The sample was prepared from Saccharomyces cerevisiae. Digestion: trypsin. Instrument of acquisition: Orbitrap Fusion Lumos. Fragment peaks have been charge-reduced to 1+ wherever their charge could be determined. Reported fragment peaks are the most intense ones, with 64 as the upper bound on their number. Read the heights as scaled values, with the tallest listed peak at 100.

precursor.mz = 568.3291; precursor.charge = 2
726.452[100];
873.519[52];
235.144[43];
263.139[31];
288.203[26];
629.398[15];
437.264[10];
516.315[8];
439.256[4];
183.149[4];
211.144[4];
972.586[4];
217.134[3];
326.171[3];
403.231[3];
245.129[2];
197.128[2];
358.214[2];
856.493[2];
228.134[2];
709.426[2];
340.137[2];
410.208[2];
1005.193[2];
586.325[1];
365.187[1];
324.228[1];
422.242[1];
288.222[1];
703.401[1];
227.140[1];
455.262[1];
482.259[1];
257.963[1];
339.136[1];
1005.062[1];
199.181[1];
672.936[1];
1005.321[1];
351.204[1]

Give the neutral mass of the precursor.
1134.644 Da, from (m/z − 1.00728) × 2.

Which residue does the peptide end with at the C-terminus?
R, that is, arginine.

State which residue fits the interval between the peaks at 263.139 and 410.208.
The gap comes to 147.069. The residue that fits is phenylalanine (F), residue mass 147.068.

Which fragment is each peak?
288.203 -> y2+ +LR, 403.231 -> y3+ +D, 516.315 -> y4+ +I, 629.398 -> y5+ +L, 726.452 -> y6+ +P, 873.519 -> y7+ +F, 437.264 -> y7++, 972.586 -> y8+ +V, 263.139 -> b2+ +YV, 410.208 -> b3+ +F, 709.426 -> y6-NH3+, 856.493 -> y7-NH3+, 245.129 -> b2-H2O+, 235.144 -> a2+, 183.149 -> internal PL-CO, 211.144 -> internal PL, 324.228 -> internal PLI, 358.214 -> internal FPL, 439.256 -> internal PLID

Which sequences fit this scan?
1. YVFPLIDLR | firm